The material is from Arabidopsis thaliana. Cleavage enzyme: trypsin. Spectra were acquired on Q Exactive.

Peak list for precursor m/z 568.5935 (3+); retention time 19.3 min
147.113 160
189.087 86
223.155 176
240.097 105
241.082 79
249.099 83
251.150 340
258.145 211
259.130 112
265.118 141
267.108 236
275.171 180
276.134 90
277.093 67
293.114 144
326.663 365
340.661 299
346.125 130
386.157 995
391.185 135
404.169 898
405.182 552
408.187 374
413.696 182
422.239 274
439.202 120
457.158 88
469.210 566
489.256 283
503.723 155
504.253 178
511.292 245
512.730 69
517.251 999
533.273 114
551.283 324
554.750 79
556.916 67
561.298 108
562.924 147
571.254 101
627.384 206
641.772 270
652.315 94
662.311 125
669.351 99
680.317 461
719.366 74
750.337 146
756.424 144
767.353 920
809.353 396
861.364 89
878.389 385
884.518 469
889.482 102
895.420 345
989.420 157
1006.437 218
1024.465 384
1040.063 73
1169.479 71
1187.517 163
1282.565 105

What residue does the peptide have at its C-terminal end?
Residue: lysine (K).

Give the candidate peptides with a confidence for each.
  HEHIYEQSEEFQK	99%

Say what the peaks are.
y1 +K at 147.113, y2 +Q at 275.171, y3 +F at 422.239, y4 +E at 551.283, y6 +SE at 767.353, y7 +Q at 895.420, y9 +YE at 1187.517, b2 +HE at 267.108, b3 +H at 404.169, b4 +I at 517.251, b4^2 at 259.130, b5 +Y at 680.317, b5^2 at 340.661, b6 +E at 809.353, b6^2 at 405.182, b7^2 +Q at 469.210, b8^2 +S at 512.730, b10^2 +EE at 641.772, y2-NH3 at 258.145, y4-H2O at 533.273, y6-NH3 at 750.337, y7-NH3 at 878.389, y7-H2O^2 at 439.202, b2-H2O at 249.099, b3-H2O at 386.157, b5-H2O at 662.311, b8-H2O at 1006.437, b8-H2O^2 at 503.723, a4 at 489.256, a5 at 652.315, parent-NH3^3 at 562.924, HI-CO internal at 223.155, HI internal at 251.150, YE-CO internal at 265.118, FQ internal at 276.134, YE internal at 293.114, SEE internal at 346.125

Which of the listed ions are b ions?
b2, b3, b4, b5, b6, b7, b8 and b10.

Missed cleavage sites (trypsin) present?
There are none.

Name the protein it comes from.
Chaperone DnaJ-domain superfamily protein (At5g22080, Q9C580), residues 134 to 146.